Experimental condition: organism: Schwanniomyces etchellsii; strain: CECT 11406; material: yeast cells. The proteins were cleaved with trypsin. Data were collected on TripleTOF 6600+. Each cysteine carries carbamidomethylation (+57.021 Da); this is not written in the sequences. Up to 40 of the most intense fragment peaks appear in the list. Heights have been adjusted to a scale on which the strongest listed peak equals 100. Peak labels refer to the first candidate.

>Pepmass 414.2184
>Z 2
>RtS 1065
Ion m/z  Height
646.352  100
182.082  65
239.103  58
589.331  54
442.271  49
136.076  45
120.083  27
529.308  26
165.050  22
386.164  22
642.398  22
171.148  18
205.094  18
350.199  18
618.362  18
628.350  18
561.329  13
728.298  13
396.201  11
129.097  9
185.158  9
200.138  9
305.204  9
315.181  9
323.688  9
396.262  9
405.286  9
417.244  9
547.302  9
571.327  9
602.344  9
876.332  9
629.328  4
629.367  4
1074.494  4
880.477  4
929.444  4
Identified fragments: 182.082 y1 +Y | 239.103 y2 +G | 386.164 y3 +F | 442.271 b4 | 589.331 b5 +F | 646.352 b6 +G | 571.327 b5-H2O | 628.350 b6-H2O | 629.328 b6-NH3 | 618.362 a6 | 120.083 imm. F | 136.076 imm. Y
What it could be:
#1 KLAEFGY [80%]
#2 something else [20%]
Measured neutral mass: 826.422 Da